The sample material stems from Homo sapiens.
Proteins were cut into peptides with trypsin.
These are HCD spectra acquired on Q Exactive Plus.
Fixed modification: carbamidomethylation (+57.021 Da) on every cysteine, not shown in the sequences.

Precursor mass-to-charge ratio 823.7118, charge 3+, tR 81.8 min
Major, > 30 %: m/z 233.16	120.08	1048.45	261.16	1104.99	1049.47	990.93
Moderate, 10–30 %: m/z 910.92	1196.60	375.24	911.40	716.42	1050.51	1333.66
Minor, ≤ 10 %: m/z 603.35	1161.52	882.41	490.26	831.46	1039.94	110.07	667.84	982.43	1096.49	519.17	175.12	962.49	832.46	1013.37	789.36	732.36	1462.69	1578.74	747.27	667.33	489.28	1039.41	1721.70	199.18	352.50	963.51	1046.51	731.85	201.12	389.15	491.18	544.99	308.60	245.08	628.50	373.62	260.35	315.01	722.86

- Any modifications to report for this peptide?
  No modification to report.

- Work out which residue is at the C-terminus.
  Arginine, R.

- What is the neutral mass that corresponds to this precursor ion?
  The neutral mass is 2468.114 Da, from (m/z − 1.00728) × 3.

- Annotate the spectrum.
  175.12	y1
375.24	y3
490.26	y4
603.35	y5
716.42	y6
831.46	y7
962.49	y8
1196.60	y10
1333.66	y11
667.33	y11 2+
1462.69	y12
731.85	y12 2+
789.36	y13 2+
882.41	y14 2+
910.92	y15 2+
990.93	y16 2+
1048.45	y17 2+
1104.99	y18 2+
1161.52	y19 2+
261.16	b2
489.28	b4
722.86	y12-H2O 2+
982.43	y16-NH3 2+
1039.94	y17-NH3 2+
1096.49	y18-NH3 2+
233.16	a2
201.12	internal SL
245.08	internal DE
389.15	internal LDC
519.17	internal DCGW
110.07	imm. H
120.08	imm. F
667.84	y11 2+ M+1

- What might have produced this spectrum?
  FLLDCGWDEHFSMDIIDSLR (confidence 99%)

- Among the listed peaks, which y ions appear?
  y1, y3, y4, y5, y6, y7, y8, y10, y11, y12, y13, y14, y15, y16, y17, y18 and y19.